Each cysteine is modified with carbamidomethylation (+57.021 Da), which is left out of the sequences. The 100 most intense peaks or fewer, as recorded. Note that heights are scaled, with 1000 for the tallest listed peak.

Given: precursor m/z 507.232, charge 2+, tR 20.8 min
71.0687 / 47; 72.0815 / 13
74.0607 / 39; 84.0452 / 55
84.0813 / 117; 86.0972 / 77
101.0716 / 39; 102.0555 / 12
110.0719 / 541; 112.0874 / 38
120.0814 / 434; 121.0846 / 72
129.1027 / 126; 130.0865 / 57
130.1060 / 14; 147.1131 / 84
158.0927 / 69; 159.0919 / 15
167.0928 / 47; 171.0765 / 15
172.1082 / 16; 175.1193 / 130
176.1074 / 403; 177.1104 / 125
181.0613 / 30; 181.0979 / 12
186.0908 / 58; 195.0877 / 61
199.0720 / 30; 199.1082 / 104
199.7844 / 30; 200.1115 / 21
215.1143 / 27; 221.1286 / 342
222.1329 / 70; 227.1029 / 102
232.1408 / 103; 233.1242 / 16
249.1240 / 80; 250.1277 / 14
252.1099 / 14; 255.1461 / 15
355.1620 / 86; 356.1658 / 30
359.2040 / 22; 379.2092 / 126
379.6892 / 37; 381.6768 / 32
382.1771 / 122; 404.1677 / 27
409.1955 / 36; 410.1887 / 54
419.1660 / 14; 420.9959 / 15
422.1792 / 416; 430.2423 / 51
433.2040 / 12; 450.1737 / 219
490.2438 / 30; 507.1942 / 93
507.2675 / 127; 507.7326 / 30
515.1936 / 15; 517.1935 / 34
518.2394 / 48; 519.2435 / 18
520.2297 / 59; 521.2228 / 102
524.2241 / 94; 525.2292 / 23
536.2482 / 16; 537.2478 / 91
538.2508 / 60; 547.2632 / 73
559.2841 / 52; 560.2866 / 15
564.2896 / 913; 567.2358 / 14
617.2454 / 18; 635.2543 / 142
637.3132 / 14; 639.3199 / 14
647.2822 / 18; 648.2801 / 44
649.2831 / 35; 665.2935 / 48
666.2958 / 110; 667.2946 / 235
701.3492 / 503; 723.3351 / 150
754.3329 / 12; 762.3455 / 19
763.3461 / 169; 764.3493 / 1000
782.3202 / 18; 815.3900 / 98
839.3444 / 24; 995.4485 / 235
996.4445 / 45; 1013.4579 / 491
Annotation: a1 (84.0452); imm Q (101.0716); imm H (110.0719); imm R-17 (112.0874); imm F (120.0814); imm F M+1 (121.0846); y1-17 (158.0927); a2 (171.0765); y1 (175.1193); b2-18 (181.0613); b2 (199.0720); y2-17 (215.1143); y2 (232.1408); internal-GGH (252.1099); y3 (379.2092); y7^2 (379.6892); a5 (422.1792); b5 (450.1737); y4-17 (490.2438); y5-17 (547.2632); y5 (564.2896); b7-18 (617.2454); b7 (635.2543); y6 (701.3492); a8 (754.3329); b8 (782.3202); y8 (815.3900); b9 (839.3444); precursor (1013.4579)
Proposed peptide: (pyro)-QSGGHGQFGR 99%
Chemical formula: C42H60N16O14
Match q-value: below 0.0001
Observed mass: 1012.449 Da

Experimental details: enzyme=trypsin. Measured on Q Exactive.